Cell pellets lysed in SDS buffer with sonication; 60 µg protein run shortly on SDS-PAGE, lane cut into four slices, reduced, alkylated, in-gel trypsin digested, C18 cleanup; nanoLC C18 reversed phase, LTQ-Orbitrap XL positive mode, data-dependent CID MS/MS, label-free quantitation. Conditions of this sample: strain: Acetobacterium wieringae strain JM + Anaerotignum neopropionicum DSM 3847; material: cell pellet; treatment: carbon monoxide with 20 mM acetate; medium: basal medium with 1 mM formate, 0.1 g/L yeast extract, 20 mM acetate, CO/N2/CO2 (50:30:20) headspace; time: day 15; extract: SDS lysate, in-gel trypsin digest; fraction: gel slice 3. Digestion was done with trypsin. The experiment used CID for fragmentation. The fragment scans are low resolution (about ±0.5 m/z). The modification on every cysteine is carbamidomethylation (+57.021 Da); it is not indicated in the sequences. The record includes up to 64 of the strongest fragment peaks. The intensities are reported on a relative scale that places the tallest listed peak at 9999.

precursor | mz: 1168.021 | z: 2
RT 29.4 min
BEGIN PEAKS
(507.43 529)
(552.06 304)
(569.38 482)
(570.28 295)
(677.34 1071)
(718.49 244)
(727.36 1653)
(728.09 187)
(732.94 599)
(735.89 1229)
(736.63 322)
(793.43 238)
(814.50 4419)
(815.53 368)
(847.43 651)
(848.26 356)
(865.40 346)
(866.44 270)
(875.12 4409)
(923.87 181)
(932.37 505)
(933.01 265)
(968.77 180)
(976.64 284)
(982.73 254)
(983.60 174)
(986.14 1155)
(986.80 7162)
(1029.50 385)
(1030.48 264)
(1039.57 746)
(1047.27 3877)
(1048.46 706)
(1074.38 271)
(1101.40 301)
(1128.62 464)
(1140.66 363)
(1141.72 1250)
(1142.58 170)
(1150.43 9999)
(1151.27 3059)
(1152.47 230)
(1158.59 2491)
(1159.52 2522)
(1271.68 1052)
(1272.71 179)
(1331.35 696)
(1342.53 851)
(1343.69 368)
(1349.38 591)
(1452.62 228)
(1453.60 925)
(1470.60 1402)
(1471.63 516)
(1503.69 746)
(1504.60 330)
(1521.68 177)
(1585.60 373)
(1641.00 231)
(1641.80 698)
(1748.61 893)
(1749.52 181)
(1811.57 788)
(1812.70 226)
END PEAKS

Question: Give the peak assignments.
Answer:
m/z 507.43: y4
m/z 677.34: y6 +GI
m/z 814.50: y7 +H
m/z 986.80: y9 +GD
m/z 1101.40: y10 +D
m/z 1158.59: y11 +G
m/z 1271.68: y12 +I
m/z 1342.53: y13 +A
m/z 1470.60: y14 +Q
m/z 735.89: y14 2+
m/z 1585.60: y15 +D
m/z 793.43: y15 2+
m/z 1748.61: y16 +Y
m/z 875.12: y16 2+
m/z 932.37: y17 2+ +D
m/z 1039.57: y19 2+ +LT
m/z 865.40: b7
m/z 1521.68: b14
m/z 1140.66: y11-H2O
m/z 1452.62: y14-H2O
m/z 1453.60: y14-NH3
m/z 569.38: b5-H2O
m/z 847.43: b7-H2O
m/z 1047.27: b9-NH3
m/z 1503.69: b14-H2O
m/z 1641.80: b15-NH3
m/z 815.53: y7 isotope
m/z 1048.46: b9-NH3 isotope
m/z 1272.71: y12 isotope
m/z 1343.69: y13 isotope
m/z 1471.63: y14 isotope
m/z 1749.52: y16 isotope

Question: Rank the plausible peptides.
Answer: QELTDYDQAIGDGDHGINMSR, 99%

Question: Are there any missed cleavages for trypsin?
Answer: Missed sites: 0.